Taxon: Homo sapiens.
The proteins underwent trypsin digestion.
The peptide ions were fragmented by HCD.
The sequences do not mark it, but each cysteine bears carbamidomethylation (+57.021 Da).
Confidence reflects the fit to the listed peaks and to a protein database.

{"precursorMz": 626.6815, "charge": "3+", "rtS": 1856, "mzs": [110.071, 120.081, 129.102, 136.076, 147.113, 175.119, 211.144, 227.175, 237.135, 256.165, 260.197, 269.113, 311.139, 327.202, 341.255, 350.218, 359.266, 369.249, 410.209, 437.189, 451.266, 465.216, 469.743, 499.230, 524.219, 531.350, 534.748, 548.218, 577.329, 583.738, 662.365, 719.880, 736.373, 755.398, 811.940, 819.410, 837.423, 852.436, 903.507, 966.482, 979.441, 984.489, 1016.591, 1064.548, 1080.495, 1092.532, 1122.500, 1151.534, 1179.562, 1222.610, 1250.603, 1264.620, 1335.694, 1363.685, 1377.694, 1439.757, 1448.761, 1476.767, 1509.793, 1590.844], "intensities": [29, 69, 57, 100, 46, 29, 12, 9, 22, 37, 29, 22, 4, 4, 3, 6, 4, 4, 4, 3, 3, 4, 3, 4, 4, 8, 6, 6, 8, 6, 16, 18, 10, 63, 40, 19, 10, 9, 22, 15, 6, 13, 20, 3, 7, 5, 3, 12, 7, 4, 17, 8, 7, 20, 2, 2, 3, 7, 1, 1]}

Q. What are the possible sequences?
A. AAIIADSSTFRVDTAVIK (confidence 0.99)

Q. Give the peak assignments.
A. 120.081 immonium F, 755.398 y14++, 129.102 y1-H2O, 147.113 y1, 811.940 y15++, 256.165 b3, 260.197 y2, 719.880 y13++, 662.365 y12++, 531.350 y5, 359.266 y3, 369.249 b4, 341.255 y3-H2O, 1509.793 y14